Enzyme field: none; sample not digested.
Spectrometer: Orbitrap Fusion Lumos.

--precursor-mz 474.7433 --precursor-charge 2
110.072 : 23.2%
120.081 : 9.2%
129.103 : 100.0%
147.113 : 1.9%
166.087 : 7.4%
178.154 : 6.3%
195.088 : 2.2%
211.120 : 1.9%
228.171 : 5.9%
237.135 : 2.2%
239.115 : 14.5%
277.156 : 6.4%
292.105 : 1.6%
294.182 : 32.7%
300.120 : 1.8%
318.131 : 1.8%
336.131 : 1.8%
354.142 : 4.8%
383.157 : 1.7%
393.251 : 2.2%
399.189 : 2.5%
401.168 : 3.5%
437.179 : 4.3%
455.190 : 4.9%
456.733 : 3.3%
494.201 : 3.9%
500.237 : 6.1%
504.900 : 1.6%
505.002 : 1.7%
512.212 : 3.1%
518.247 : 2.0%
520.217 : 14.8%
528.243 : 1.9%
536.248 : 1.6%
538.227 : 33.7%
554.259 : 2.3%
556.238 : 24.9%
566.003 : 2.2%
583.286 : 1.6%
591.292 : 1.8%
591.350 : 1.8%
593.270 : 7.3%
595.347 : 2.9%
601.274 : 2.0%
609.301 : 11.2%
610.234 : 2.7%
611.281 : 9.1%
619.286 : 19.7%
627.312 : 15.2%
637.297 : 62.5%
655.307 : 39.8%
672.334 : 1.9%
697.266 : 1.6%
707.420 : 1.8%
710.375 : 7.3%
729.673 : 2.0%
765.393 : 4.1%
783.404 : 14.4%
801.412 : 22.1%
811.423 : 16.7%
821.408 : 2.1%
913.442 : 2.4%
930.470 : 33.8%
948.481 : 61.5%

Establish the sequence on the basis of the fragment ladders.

A neutral mass of 947.472 Da follows from the precursor at m/z 474.7433 with charge 2+.

y series read C-terminus first; origin at water plus a proton (19.018):
y1 166.087: +147.069 = F
y2 294.182: +128.095 = K
y3 393.251: +99.069 = V
y5 595.347: +202.096 = a mass that would fit A + M, or C + V, or T + T
y6 710.375: +115.028 = D
y7 811.423: +101.048 = T
From the final y ion to the whole peptide (MH+): 137.06 = H

We read the b series from the N-terminus, starting from a proton (1.007):
b2 239.115: +238.108 = a mass that would fit H + T
b3 354.142: +115.027 = D
b4 455.190: +101.048 = T
b5 556.238: +101.048 = T
b6 655.307: +99.069 = V
b7 783.404: +128.097 = K
Between the last b ion and the whole peptide (MH+ - H2O): 147.06 = F

Calculated mass 947.471 Da; matched peptide HTDTTVKF.

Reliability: very strong
Marked peaks: imm. H (110.072); imm. F (120.081); y1 (166.087); a2 (211.120); VK internal (228.171); b2 (239.115); y2-NH3 (277.156); y2 (294.182); TDT-H2O internal (300.120); TDT internal (318.131); b3-H2O (336.131); b3 (354.142); y3 (393.251); b4-H2O (437.179); b4 (455.190); a5 (528.243); b5-H2O (538.227); b5 (556.238); y5 (595.347); a6 (627.312); b6-H2O (637.297); b6 (655.307); y6 (710.375); b7-H2O (765.393); b7 (783.404); y7 (811.423); precursor (948.481)